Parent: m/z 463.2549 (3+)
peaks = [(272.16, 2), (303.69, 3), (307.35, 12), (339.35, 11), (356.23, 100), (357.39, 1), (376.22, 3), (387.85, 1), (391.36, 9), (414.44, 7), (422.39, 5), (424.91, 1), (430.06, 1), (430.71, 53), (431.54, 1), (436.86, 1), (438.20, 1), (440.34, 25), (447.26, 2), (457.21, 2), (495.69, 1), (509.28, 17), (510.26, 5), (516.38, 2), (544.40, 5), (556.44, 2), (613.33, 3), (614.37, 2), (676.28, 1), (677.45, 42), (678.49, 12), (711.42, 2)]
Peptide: [+229.1629]-HAAPAPS[+79.9663]AK[+229.1629]
Est. probability: 99%
Theoretical neutral mass: 1386.7426 Da
Error: +0.2 ppm
Intensity explained: 91%
Bonds covered: 5 of 8
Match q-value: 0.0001
Organism: Mus musculus
Precursor neutral mass: 1386.743 Da
Stretches of unproven order: H1-A3, P6-S7
Peak identities:
y1 +K[+229.1629]	376.22
y2 +A	447.26
y4 +PS[+79.9663]	711.42
y4 2+	356.23
y6 2+ +PA	440.34
b3 +[+229.1629]-HAA	509.28
b4 2+ +P	303.69
b5 +A	677.45
b5 2+	339.35
y3-H3PO4	516.38
y4-H3PO4	613.33
y4-H3PO4 2+	307.35
y6-H3PO4 2+	391.36
b7-H3PO4 2+	422.39
precursor-H3PO4 3+	430.71
b3 isotope	510.26
b5 isotope	678.49

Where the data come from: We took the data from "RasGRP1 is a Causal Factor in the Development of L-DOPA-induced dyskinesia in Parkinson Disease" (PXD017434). This one is from Mus musculus. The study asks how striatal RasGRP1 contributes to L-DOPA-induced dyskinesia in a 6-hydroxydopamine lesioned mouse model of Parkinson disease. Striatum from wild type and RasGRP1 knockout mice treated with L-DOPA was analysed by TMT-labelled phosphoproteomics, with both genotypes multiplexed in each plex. Cleaved with trypsin. Which instrument and fragmentation? Orbitrap Fusion and CID. Low-resolution MS/MS; allow 0.5 m/z on fragment masses.